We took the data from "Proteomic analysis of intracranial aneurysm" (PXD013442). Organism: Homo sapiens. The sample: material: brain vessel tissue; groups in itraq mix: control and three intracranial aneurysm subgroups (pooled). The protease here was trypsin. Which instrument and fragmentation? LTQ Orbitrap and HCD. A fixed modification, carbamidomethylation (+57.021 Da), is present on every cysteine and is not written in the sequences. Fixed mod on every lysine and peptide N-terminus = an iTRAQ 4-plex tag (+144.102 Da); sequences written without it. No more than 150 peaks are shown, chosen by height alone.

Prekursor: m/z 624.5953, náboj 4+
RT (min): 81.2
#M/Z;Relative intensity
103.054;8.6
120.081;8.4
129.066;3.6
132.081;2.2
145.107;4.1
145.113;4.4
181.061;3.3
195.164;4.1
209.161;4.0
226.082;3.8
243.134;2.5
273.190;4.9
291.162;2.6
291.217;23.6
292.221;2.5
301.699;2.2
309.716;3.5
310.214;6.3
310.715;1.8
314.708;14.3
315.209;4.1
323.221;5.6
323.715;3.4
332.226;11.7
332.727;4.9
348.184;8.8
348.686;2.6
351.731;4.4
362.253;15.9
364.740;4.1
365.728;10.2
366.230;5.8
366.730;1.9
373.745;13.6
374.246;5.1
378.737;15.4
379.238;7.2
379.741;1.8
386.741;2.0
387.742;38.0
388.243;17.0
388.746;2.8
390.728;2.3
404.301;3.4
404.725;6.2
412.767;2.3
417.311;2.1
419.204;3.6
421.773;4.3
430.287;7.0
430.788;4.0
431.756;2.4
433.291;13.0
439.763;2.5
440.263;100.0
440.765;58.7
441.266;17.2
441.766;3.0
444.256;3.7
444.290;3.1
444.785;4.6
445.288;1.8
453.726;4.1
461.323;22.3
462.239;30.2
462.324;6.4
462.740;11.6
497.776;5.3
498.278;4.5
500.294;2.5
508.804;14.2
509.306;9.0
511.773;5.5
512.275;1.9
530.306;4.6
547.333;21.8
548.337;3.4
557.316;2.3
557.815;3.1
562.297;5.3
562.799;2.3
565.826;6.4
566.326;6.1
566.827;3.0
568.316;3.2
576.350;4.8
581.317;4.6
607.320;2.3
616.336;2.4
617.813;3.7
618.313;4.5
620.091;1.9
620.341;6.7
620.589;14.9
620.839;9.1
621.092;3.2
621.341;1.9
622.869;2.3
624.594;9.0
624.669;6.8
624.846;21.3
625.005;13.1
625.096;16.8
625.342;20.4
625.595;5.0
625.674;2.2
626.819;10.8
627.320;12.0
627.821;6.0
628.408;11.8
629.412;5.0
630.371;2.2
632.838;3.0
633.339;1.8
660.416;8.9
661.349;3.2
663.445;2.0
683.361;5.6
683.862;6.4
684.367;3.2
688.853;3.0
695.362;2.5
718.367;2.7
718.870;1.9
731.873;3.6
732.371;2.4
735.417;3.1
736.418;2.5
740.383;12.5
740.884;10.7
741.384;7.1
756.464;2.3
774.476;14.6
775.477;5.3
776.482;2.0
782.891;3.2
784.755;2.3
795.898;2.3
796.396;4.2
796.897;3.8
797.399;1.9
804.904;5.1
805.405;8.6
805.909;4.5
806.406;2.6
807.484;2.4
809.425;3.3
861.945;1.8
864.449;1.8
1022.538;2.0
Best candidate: KAGTQIENIEEDFRDGLK (99%)
Molecular formula: C100[13C]9H179N28[15N]3O35
Monoisotopic mass: 2494.3393 Da
Precursor error: +5.1 ppm
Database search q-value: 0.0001
Precursor neutral mass: 2494.352 Da
Order not fixed by the main ion series: A2-G3, F13-R14
Peak assignments:
imm. F 120.081
AG internal 129.066
b1(2+) 209.161
IE internal 243.134
b3(2+) 273.190
y1 291.217
y1+i 292.221
b4-18(2+) 314.708
b4-18(2+)+i 315.209
b4(2+) 323.715
b5-18(2+) 378.737
b5-18(2+)+i 379.238
b5-18(2+)+2i 379.741
b5(2+) 387.742
b5(2+)+i 388.243
b5(2+)+2i 388.746
y2 404.301
b1 417.311
DFR internal 419.204
y6-17(2+) 431.756
y6(2+) 440.263
y6(2+)+i 440.765
y6(2+)+2i 441.266
y6(2+)+3i 441.766
b6(2+) 444.290
y3 461.323
y3+i 462.324
y7(2+) 497.776
y7(2+)+i 498.278
b7-17(2+) 500.294
b7(2+) 508.804
b7(2+)+i 509.306
b8-17(2+) 557.316
b8-17(2+)+i 557.815
y8(2+) 562.297
y8(2+)+i 562.799
b8(2+) 565.826
b8(2+)+i 566.326
b8(2+)+2i 566.827
y4 576.350
y9-18(2+) 617.813
y9-17(2+) 618.313
precursor-18(4+) 620.091
precursor-17(4+) 620.341
precursor-17(4+)+i 620.589
precursor-17(4+)+2i 620.839
precursor-17(4+)+3i 621.092
precursor(4+) 624.594
precursor(4+)+i 624.846
precursor(4+)+2i 625.096
precursor(4+)+3i 625.342
y9(2+) 626.819
y9(2+)+i 627.320
y9(2+)+2i 627.821
b4-18 628.408
b4-18+i 629.412
y10(2+) 683.361
y10(2+)+i 683.862
y10(2+)+2i 684.367
y11-17(2+) 731.873
y11-17(2+)+i 732.371
y11(2+) 740.383
y11(2+)+i 740.884
y11(2+)+2i 741.384
b5-18 756.464
b5 774.476
b5+i 775.477
b5+2i 776.482
y12-18(2+) 795.898
y12-17(2+) 796.396
y12-17(2+)+i 796.897
y12-17(2+)+2i 797.399
y12(2+) 804.904
y12(2+)+i 805.405
y12(2+)+2i 805.909
y12(2+)+3i 806.406